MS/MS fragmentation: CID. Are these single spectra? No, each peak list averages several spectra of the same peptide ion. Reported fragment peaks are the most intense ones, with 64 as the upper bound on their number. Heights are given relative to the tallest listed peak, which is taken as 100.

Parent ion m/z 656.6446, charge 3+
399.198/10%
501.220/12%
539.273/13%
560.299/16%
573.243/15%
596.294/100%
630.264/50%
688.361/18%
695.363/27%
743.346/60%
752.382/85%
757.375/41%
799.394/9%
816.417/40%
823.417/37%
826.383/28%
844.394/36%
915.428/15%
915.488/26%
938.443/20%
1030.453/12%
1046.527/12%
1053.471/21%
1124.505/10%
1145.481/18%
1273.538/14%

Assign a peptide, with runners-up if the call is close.
KGDEAELTADDAGVGTGSFK - secure

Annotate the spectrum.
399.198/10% [?]
501.220/12% [b5]
539.273/13% [y5]
560.299/16% [?]
573.243/15% [b11++]
596.294/100% [y6]
630.264/50% [b6]
688.361/18% [?]
695.363/27% [y7]
743.346/60% [b7]
752.382/85% [y8]
757.375/41% [?]
799.394/9% [?]
816.417/40% [?]
823.417/37% [y9]
826.383/28% [b8-H2O]
844.394/36% [b8]
915.428/15% [b9]
915.488/26% [?]
938.443/20% [y10]
1030.453/12% [b10]
1046.527/12% [?]
1053.471/21% [y11]
1124.505/10% [y12]
1145.481/18% [b11]
1273.538/14% [b13]